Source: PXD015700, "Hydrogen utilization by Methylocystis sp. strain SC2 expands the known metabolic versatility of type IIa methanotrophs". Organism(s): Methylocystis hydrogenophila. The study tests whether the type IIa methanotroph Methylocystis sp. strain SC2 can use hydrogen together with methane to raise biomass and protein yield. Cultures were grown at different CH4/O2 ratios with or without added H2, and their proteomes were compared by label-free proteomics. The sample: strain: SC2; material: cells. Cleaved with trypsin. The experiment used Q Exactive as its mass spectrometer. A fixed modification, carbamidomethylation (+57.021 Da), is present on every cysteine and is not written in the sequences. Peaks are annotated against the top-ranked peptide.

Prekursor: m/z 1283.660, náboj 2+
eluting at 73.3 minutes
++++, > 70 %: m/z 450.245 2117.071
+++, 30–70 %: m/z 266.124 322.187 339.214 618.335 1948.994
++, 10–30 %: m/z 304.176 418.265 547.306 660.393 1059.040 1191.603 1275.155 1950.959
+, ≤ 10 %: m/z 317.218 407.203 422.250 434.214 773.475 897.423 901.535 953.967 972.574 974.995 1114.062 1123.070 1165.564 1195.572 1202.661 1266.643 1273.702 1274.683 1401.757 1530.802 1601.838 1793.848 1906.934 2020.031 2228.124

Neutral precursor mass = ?
2565.305 Da, where the mass equals 2 times (m/z − 1.00728).

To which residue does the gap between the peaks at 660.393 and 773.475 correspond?
The spacing of 113.082 matches leucine or isoleucine (L/I), whose residue mass is 113.084.

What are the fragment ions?
266.124 -> internal HQ, 304.176 -> b3-H2O, 317.218 -> y3, 322.187 -> b3, 418.265 -> y4, 422.250 -> a4, 434.214 -> internal HQPA, 450.245 -> b4, 618.335 -> b6, 660.393 -> y6, 773.475 -> y7, 897.423 -> b17²⁺, 901.535 -> y8, 953.967 -> b18²⁺, 972.574 -> y9, 974.995 -> y18²⁺, 1059.040 -> y20²⁺, 1114.062 -> y21-H2O²⁺, 1123.070 -> y21²⁺, 1165.564 -> b11, 1191.603 -> y22²⁺, 1202.661 -> y11, 1273.702 -> y12, 1275.155 -> precursor-NH3²⁺, 1401.757 -> y13, 1530.802 -> y14, 1601.838 -> y15, 1793.848 -> b17, 1906.934 -> b18, 1948.994 -> y18, 2117.071 -> y20, 2228.124 -> y21-NH3

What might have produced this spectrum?
AIHQPAPSYAEQATEAQILETGIK, confident, 99%